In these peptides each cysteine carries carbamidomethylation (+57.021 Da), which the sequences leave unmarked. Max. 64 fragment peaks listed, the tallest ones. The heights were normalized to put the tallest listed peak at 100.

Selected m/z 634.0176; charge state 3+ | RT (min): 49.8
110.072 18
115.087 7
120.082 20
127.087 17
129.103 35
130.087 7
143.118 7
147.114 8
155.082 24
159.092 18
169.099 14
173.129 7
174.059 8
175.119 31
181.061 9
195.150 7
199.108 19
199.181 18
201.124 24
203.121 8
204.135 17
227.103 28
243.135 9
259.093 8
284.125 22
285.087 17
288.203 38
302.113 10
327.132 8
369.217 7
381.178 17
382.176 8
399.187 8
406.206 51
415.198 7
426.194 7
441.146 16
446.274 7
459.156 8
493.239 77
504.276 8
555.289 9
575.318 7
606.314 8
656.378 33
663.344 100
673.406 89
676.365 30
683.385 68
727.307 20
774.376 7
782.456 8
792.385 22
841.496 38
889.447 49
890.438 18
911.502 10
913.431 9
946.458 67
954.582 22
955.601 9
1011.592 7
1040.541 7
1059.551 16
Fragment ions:
- y1 +R, 175.12
- y4 +GSS, 406.21
- y5 +S, 493.24
- y6 +L, 606.31
- y7 +G, 663.34
- y8 +E, 792.39
- y9 +P, 889.45
- y10 +G, 946.46
- y11 +I, 1059.55
- b4, 446.27
- b6 +LN, 673.41
- b8 +PA, 841.50
- b9 +I, 954.58
- b10 +G, 1011.59
- y8-H2O, 774.38
- b6-NH3, 656.38
- GP-CO internal, 127.09
- GP internal, 155.08
- PA internal, 169.10
- LS-CO internal, 173.13
- PE-CO internal, 199.11
- LS internal, 201.12
- PE internal, 227.10
- GPE internal, 284.13
- imm(F), 120.08
Assignment: KAFVLNPAIGPEGLSGSSR, probability 99%
PTMs: none
Monoisotopic mass: 1899.0214 Da
Mass error: +5.0 ppm
Share of listed intensity explained: 60%
Backbone bonds with an ion: 11 of 18
Protein match: Glucokinase regulatory protein (GCKR, Q14397)
Measured neutral mass: 1899.031 Da
Residues whose order the peaks leave open: K1-V4, L5-N6, P7-A8, G16-S18

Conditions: The biological material was derived from Homo sapiens. Fragmented using HCD.